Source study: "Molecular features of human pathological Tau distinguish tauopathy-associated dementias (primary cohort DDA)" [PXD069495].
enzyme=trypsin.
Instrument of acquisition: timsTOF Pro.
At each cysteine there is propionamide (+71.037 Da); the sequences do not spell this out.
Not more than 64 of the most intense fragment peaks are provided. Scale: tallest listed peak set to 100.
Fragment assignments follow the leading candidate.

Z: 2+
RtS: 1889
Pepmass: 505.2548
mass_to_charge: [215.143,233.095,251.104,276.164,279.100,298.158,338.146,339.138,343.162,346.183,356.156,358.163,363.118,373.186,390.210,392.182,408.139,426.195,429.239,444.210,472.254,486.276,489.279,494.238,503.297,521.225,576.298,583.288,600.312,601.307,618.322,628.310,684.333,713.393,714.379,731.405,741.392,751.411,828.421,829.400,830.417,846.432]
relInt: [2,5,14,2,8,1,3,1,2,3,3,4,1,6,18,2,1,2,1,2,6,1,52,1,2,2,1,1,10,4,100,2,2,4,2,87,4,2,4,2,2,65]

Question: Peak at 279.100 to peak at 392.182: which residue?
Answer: gap=113.082; residue=leucine or isoleucine (L/I); residue mass=113.084

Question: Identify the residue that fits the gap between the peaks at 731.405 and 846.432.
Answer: Gap: 115.027 | Match: aspartate (D) | Residue mass: 115.027

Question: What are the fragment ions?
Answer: 618.322: y5 | 731.405: y6 | 846.432: y7 | 489.279: y4 | 390.210: y3 | 251.104: a2 | 600.312: y5-H2O | 279.100: b2 | 373.186: y3-NH3 | 472.254: y4-NH3 | 358.163: internal DIE | 828.421: y7-H2O | 713.393: y6-H2O | 521.225: b4 | 714.379: y6-NH3 | 829.400: y7-NH3 | 392.182: b3 | 276.164: y2 | 343.162: internal EVN | 444.210: internal EVNT

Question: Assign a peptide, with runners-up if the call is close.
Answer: YDIEVNTR 0.99

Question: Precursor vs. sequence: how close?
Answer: The mass error is +7.3 ppm, as the calculated m/z is 505.2511.

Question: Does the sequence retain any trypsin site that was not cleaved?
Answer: No missed cleavages.

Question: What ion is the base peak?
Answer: The peak at m/z 618.322 belongs to y5, i.e. the last 5 residues (EVNTR), charge 1+.

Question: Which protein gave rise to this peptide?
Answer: Flotillin-1 (FLOT1, O75955), residues 223 to 230.